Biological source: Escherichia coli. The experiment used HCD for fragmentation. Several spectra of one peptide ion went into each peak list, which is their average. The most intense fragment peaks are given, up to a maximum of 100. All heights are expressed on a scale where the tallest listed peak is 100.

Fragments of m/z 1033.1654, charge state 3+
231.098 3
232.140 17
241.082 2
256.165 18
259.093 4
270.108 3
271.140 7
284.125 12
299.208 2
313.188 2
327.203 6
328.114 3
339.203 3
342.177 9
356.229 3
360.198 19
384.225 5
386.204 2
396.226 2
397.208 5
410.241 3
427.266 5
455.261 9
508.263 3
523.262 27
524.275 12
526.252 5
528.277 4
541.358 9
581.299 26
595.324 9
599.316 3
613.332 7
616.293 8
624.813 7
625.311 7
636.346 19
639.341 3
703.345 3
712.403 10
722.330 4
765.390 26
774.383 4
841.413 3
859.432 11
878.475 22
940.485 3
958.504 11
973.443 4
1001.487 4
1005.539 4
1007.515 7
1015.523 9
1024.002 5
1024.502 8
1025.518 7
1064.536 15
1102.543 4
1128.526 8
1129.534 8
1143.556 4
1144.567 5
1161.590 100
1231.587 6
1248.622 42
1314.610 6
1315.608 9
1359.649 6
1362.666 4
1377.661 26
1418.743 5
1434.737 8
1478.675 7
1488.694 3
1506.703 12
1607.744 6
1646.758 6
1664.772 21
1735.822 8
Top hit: AIAAGASAVM(ox)VGSM(ox)LAGTEESPGEIELYQGR (prob. 99%)
Modifications: oxidation on M10 and oxidation on M14; Calculated monoisotopic mass: 3096.4744 Da; Explained intensity: 79%
Peak labels:
* 232.140 = y2
* 360.198 = y3
* 523.262 = y4
* 636.346 = y5
* 765.390 = y6
* 878.475 = y7
* 1007.515 = y8
* 1064.536 = y9
* 1161.590 = y10
* 581.299 = y10^2
* 1248.622 = y11
* 624.813 = y11^2
* 1377.661 = y12
* 1506.703 = y13
* 1607.744 = y14
* 1664.772 = y15
* 1735.822 = y16
* 256.165 = b3
* 327.203 = b4
* 384.225 = b5
* 455.261 = b6
* 613.332 = b8
* 712.403 = b9
* 859.432 = b10
* 958.504 = b11
* 1015.523 = b12
* 1102.543 = b13
* 1362.666 = b15
* 1144.567 = y10-NH3
* 1359.649 = y12-H2O
* 1488.694 = y13-H2O
* 1646.758 = y15-H2O
* 595.324 = b8-H2O
* 940.485 = b11-H2O
* 1231.587 = b14-H2O
* 299.208 = a4
* 356.229 = a5
* 427.266 = a6
* 231.098 = int(TE)
* 241.082 = int(EE-H2O)
* 259.093 = int(EE)
* 271.140 = int(AAGA)
* 284.125 = int(PGE)
* 313.188 = int(IAAG)
* 397.208 = int(PGEI)
* 526.252 = int(PGEIE)
* 639.341 = int(PGEIEL)
* 625.311 = y11^2 isotope